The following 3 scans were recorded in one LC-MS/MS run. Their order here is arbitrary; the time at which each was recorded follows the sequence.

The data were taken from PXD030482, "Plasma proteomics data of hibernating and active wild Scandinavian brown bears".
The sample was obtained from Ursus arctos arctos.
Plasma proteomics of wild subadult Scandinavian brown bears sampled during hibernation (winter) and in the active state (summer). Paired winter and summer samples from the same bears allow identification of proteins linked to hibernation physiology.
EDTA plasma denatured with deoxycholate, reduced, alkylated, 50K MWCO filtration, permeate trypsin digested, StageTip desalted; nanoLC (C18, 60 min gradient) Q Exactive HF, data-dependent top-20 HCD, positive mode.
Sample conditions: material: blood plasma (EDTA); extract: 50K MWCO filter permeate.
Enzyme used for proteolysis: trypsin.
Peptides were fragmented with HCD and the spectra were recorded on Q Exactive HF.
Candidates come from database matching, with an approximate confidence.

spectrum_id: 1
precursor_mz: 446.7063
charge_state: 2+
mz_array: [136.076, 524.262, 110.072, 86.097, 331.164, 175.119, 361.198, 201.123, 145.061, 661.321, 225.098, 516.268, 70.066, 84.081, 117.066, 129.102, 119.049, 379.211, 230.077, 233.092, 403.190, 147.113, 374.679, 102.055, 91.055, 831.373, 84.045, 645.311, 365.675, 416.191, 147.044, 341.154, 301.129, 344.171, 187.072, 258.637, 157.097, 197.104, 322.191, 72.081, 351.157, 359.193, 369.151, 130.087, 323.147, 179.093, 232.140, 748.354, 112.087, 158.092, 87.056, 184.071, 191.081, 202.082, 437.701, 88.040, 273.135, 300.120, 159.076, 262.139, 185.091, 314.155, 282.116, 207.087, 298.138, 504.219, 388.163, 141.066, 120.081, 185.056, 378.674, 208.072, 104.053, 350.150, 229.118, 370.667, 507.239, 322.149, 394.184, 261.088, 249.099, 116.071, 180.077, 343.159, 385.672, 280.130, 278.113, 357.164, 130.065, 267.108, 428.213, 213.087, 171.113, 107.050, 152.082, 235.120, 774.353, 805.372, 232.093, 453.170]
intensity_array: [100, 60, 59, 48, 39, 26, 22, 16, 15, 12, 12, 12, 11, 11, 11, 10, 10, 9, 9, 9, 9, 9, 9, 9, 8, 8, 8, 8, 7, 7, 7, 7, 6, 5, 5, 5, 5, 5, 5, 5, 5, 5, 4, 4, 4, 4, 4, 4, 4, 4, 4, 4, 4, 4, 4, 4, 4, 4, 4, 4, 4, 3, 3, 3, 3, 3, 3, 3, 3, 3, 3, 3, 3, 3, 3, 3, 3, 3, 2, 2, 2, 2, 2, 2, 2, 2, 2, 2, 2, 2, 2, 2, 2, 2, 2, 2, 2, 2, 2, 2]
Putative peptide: SGSHYWR
Probability correct: 99%
Ions assigned: 110.072: immonium H, 112.087: immonium R-NH3, 117.066: a2, 136.076: immonium Y, 145.061: b2, 158.092: y1-NH3, 175.119: y1, 197.104: internal SH-CO, 207.087: internal SH-H2O, 225.098: internal SH, 232.093: b3, 273.135: internal HY-CO, 301.129: internal HY, 331.164: y4++, 344.171: y2-NH3, 350.150: internal YW, 361.198: y2, 365.675: y5-H2O++, 369.151: b4, 374.679: y5++, 388.163: internal SHY, 394.184: y6-H2O++, 403.190: y6++, 437.701: parent-H2O++, 507.239: y3-NH3, 524.262: y3, 661.321: y4, 748.354: y5, 805.372: y6
Eluted at 21.2 min

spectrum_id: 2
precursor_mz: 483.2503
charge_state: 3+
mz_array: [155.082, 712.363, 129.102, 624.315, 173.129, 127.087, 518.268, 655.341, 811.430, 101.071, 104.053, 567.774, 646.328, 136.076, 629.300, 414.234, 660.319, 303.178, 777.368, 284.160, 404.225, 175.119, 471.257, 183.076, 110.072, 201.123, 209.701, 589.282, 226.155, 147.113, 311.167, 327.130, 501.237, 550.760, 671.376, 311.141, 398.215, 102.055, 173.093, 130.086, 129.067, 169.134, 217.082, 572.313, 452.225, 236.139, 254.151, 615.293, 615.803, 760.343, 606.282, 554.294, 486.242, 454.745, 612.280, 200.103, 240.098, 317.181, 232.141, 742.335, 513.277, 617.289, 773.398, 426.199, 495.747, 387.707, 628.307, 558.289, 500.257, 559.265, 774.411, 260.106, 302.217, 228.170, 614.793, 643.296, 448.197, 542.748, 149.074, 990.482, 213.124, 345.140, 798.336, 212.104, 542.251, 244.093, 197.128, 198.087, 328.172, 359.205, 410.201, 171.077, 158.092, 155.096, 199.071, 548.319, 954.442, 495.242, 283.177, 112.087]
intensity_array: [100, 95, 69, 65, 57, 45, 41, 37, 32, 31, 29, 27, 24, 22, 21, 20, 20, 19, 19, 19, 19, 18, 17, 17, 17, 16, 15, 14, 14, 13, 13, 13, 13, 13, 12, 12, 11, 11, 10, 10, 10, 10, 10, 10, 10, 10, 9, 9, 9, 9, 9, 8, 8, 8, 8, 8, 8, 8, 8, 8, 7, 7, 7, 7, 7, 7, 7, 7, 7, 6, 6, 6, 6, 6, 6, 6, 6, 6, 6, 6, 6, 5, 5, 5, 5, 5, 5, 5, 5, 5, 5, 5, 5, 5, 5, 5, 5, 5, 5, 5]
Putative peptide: VKDQTVMQNTAGR
Probability correct: 99%
Ions assigned: 101.071: immonium Q, 104.053: immonium M, 112.087: immonium R-NH3, 158.092: y1-NH3, 175.119: y1, 228.170: b2, 232.141: y2, 303.178: y3, 404.225: y4, 471.257: b4, 500.257: y5-H2O, 518.268: y5, 554.294: b5-H2O, 629.300: y6-NH3, 646.328: y6, 671.376: b6, 760.343: y7-NH3, 777.368: y7
Eluted at 18.3 min

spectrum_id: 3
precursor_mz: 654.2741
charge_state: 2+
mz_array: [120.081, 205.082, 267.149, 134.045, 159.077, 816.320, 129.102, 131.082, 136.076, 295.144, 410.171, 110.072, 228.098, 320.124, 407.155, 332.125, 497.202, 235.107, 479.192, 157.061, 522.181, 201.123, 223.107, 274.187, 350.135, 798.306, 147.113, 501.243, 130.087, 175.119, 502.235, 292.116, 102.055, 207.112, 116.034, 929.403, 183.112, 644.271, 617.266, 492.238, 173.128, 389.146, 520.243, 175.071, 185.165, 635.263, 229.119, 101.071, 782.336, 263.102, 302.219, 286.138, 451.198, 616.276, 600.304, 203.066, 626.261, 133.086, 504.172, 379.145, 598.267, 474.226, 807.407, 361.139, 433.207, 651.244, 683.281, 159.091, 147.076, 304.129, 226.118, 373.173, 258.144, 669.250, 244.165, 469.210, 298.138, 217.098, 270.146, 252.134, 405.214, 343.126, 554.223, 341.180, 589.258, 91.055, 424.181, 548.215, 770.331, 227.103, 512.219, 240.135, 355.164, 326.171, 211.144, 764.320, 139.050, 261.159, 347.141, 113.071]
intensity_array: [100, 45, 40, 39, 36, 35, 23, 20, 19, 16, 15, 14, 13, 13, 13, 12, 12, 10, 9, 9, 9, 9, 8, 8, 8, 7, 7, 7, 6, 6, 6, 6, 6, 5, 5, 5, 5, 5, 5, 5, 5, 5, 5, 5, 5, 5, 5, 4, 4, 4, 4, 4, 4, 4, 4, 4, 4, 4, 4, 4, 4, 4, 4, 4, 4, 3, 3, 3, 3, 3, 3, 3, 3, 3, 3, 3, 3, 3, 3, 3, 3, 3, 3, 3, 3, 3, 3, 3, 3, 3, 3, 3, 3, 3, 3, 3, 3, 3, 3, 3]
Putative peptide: FFDSFGDLSSAD
Probability correct: 99%
Ions assigned: 116.034: y1-H2O, 120.081: immonium F, 131.082: internal SA-CO, 134.045: y1, 147.076: internal SS-CO, 157.061: internal SS-H2O, 159.077: internal SA, 173.128: internal LS-CO, 175.071: internal SS, 183.112: internal LS-H2O, 201.123: internal LS, 203.066: internal DS, 205.082: y2, 207.112: internal SF-CO, 217.098: internal SF-H2O, 229.119: internal DL, 235.107: internal SF, 263.102: internal FD, 267.149: a2, 286.138: internal GDL, 292.116: y3, 295.144: b2, 320.124: internal FGD, 332.125: internal FDS-H2O, 350.135: internal FDS, 361.139: y4-H2O, 373.173: internal GDLS, 379.145: y4, 407.155: internal DSFG, 410.171: b3, 433.207: internal FGDL, 469.210: a4, 479.192: b4-H2O, 497.202: b4, 616.276: a5, 626.261: b5-H2O, 644.271: b5, 683.281: b6-H2O, 798.306: b7-H2O, 816.320: b7, 929.403: b8
Eluted at 41.3 min